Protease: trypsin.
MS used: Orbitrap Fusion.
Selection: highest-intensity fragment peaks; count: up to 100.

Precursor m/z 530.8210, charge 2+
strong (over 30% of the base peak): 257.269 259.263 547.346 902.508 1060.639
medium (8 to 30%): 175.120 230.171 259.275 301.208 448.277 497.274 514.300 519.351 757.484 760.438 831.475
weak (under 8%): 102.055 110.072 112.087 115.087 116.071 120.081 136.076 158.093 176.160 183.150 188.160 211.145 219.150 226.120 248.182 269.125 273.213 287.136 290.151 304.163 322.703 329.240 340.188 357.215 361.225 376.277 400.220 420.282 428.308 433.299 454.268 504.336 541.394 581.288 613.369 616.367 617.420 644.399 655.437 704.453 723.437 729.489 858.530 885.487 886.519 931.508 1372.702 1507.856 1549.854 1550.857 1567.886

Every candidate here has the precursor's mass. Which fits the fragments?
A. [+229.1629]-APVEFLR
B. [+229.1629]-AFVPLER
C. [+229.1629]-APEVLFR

Chosen: B ([+229.1629]-AFVPLER).

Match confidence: 99%
Interpreted peaks: 102.055 = immonium E, 112.087 = immonium R-17, 120.081 = immonium F, 158.093 = y1-17, 175.120 = y1, 230.171 = whole tag, 273.213 = a1, 287.136 = y2-17, 301.208 = b1, 304.163 = y2, 340.188 = int PLE, 400.220 = y3-17, 420.282 = a2, 448.277 = b2, 497.274 = y4-17, 514.300 = y4, 519.351 = a3, 547.346 = b3, 613.369 = y5, 644.399 = b4, 729.489 = a5, 757.484 = b5, 760.438 = y6, 858.530 = a6, 886.519 = b6, 1060.639 = parent